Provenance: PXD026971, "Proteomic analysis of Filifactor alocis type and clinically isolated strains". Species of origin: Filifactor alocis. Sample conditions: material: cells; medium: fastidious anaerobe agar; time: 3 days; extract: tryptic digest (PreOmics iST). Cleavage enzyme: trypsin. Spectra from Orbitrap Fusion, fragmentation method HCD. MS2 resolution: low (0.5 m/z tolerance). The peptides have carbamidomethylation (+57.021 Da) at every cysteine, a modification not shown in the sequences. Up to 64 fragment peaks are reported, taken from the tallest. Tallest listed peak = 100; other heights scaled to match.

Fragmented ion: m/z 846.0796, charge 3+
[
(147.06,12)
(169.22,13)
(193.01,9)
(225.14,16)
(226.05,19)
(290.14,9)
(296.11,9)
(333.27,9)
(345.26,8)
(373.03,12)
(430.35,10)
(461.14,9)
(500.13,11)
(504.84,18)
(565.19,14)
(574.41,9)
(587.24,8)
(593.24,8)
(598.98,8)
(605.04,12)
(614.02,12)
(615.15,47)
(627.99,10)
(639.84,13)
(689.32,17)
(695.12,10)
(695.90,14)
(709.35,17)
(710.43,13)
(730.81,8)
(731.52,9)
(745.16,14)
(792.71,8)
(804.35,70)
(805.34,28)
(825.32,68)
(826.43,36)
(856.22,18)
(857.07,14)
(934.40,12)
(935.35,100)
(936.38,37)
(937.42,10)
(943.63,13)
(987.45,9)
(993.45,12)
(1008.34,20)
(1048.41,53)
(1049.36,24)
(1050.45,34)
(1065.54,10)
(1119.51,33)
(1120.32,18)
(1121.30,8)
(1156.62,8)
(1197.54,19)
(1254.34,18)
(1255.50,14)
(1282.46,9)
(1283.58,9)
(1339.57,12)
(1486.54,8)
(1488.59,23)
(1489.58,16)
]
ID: SHAGFDPLPAGFGYAIMN(deam)DIQSVK
Match confidence: very strong
Formula: C115H170N28O35S
Error: +2.6 ppm
Share of listed intensity explained: 71%
Bonds covered: 18 of 23
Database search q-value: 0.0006
Protein match: Acetylornithine aminotransferase (argD, D6GTY0)
Location: 159-182
Order taken from the database: S1-H2, G4-F5, P7-L8, P9-A10, S22-V23
Identified fragments: [(935.35, "y8"), (804.35, "y7"), (825.32, "b8"), (1048.41, "y9"), (615.15, "b6"), (936.38, "y8 iso1"), (826.43, "b8 iso1"), (1050.45, "b11"), (1119.51, "y10"), (805.34, "y7 iso1"), (1049.36, "y9 iso1"), (1488.59, "b15"), (1197.54, "b12"), (1120.32, "y10 iso1"), (856.22, "y16++"), (709.35, "b14++"), (689.32, "y6"), (225.14, "b2"), (1489.58, "b15 iso1"), (745.16, "b15++"), (147.06, "y1"), (993.45, "b10"), (1339.57, "y12"), (500.13, "b5"), (627.99, "b13++"), (296.11, "b3"), (1282.46, "y11"), (461.14, "y4"), (333.27, "y3"), (574.41, "y5"), (1283.58, "y11 iso1"), (345.26, "y6++"), (1486.54, "y13"), (1156.62, "y22++"), (587.24, "a6"), (598.98, "b12++")]